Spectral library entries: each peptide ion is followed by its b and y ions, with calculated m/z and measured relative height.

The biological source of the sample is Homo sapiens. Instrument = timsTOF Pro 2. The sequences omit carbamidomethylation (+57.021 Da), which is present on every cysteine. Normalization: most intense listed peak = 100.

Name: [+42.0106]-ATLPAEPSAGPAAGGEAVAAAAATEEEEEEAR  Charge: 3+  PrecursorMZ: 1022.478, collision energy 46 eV
m/z 328.187 intensidad 92 b(3); m/z 496.277 intensidad 68 b(5); m/z 625.319 intensidad 99 b(6); m/z 633.284 intensidad 81 y(5); m/z 762.326 intensidad 29 y(6)
m/z 891.369 intensidad 52 y(7); m/z 1020.412 intensidad 73 y(8); m/z 1121.459 intensidad 49 y(9); m/z 1192.496 intensidad 56 y(10); m/z 1221.057 intensidad 78 y(26)(2+)
m/z 1263.534 intensidad 59 y(11); m/z 1369.623 intensidad 100 y(29)(2+); m/z 1476.689 intensidad 16 y(31)(2+)

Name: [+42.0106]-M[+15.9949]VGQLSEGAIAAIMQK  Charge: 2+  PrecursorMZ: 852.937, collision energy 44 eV
m/z 289.122 intensidad 100 b(2); m/z 346.143 intensidad 93 b(3); m/z 406.212 intensidad 92 y(3); m/z 474.202 intensidad 98 b(4); m/z 587.286 intensidad 70 b(5)
m/z 590.333 intensidad 99 y(5); m/z 661.370 intensidad 74 y(6); m/z 803.360 intensidad 54 b(7); m/z 845.491 intensidad 52 y(8); m/z 860.382 intensidad 89 b(8)
m/z 1031.555 intensidad 40 y(10); m/z 1118.587 intensidad 35 y(11); m/z 1231.672 intensidad 38 y(12)

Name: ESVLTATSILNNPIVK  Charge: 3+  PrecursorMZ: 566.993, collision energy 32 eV
m/z 316.150 intensidad 48 b(3); m/z 429.234 intensidad 44 b(4); m/z 456.318 intensidad 72 y(4); m/z 530.282 intensidad 25 b(5); m/z 570.361 intensidad 52 y(5)
m/z 601.319 intensidad 54 b(6); m/z 684.404 intensidad 100 y(6); m/z 789.399 intensidad 30 b(8); m/z 797.488 intensidad 90 y(7); m/z 910.572 intensidad 31 y(8)
m/z 997.604 intensidad 17 y(9); m/z 1015.567 intensidad 16 b(10); m/z 1098.652 intensidad 18 y(10)

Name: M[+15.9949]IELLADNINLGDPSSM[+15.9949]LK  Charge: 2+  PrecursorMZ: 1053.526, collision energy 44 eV
m/z 260.197 intensidad 50 y(2); m/z 390.169 intensidad 76 b(3); m/z 503.253 intensidad 39 b(4); m/z 616.337 intensidad 57 b(5); m/z 678.349 intensidad 100 y(6)
m/z 687.375 intensidad 55 b(6); m/z 850.398 intensidad 55 y(8); m/z 963.482 intensidad 55 y(9)

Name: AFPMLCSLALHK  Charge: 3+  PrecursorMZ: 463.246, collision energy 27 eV
m/z 284.172 intensidad 96 y(2); m/z 468.293 intensidad 100 y(4); m/z 536.786 intensidad 68 y(9)(2+); m/z 581.377 intensidad 45 y(5); m/z 585.312 intensidad 63 y(10)(2+)
m/z 668.409 intensidad 53 y(6); m/z 828.440 intensidad 7 y(7); m/z 941.524 intensidad 77 y(8); m/z 1072.564 intensidad 51 y(9)

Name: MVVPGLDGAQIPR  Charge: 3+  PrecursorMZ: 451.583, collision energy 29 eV
m/z 385.256 intensidad 70 y(3); m/z 427.237 intensidad 72 b(4); m/z 484.259 intensidad 74 b(5); m/z 513.314 intensidad 82 y(4); m/z 641.373 intensidad 100 y(6)
m/z 756.400 intensidad 82 y(7); m/z 926.505 intensidad 50 y(9)

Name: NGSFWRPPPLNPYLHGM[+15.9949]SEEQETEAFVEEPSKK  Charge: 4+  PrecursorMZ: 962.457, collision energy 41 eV
m/z 459.293 intensidad 52 y(4); m/z 482.261 intensidad 100 y(8)(2+); m/z 517.779 intensidad 83 y(9)(2+); m/z 588.335 intensidad 56 y(5); m/z 682.349 intensidad 56 b(12)(2+)
m/z 717.378 intensidad 55 y(6); m/z 748.353 intensidad 69 b(6); m/z 816.446 intensidad 73 y(7); m/z 942.458 intensidad 86 b(8); m/z 963.515 intensidad 30 y(8)
m/z 1034.552 intensidad 48 y(9); m/z 1039.511 intensidad 21 b(9); m/z 1161.034 intensidad 61 y(20)(2+); m/z 1292.090 intensidad 71 b(22)(2+); m/z 1393.685 intensidad 46 y(12)

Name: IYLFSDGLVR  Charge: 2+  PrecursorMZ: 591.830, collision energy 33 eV
m/z 277.155 intensidad 85 b(2); m/z 390.239 intensidad 93 b(3); m/z 444.293 intensidad 72 y(4); m/z 559.320 intensidad 97 y(5); m/z 646.352 intensidad 71 y(6)
m/z 793.420 intensidad 100 y(7); m/z 906.504 intensidad 90 y(8); m/z 1069.568 intensidad 61 y(9)

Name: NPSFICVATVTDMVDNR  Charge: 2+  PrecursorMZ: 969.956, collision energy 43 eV
m/z 212.103 intensidad 12 b(2); m/z 289.162 intensidad 95 y(2); m/z 404.189 intensidad 37 y(3); m/z 446.203 intensidad 64 b(4); m/z 559.287 intensidad 58 b(5)
m/z 634.298 intensidad 100 y(5); m/z 749.325 intensidad 20 y(6); m/z 850.372 intensidad 61 y(7); m/z 990.471 intensidad 35 b(9); m/z 1050.488 intensidad 54 y(9)
m/z 1121.526 intensidad 24 y(10)